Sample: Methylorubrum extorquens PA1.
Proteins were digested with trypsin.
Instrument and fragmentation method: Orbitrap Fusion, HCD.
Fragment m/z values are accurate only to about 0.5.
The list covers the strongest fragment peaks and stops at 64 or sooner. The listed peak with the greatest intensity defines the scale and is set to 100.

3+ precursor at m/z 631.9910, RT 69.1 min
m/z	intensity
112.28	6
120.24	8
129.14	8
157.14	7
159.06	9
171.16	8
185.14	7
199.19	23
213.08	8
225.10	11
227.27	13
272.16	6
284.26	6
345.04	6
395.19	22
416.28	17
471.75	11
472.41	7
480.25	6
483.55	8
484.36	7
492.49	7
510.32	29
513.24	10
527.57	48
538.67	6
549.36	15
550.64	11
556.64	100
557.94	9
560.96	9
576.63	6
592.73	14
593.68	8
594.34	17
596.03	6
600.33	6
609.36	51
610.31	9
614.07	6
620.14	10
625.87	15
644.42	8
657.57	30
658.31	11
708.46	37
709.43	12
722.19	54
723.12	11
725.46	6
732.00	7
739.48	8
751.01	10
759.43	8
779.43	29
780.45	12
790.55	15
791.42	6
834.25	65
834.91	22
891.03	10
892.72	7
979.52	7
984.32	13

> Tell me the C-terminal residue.
The residue is arginine (R).

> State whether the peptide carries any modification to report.
No, nothing to report.

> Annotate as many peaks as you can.
395.19  y3
510.32  y4
609.36  y5
708.46  y6
779.43  y7
979.52  y9
834.25  y16(2+)
891.03  y17(2+)
227.27  b2
157.14  y1-H2O
549.36  b11-H2O(2+)
199.19  a2
610.31  y5+i
709.43  y6+i
780.45  y7+i

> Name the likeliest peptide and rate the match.
LLATDQDASSLAVVDGYR
Posterior probability: 0.99

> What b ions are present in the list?
b2.

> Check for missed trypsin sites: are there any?
No missed sites.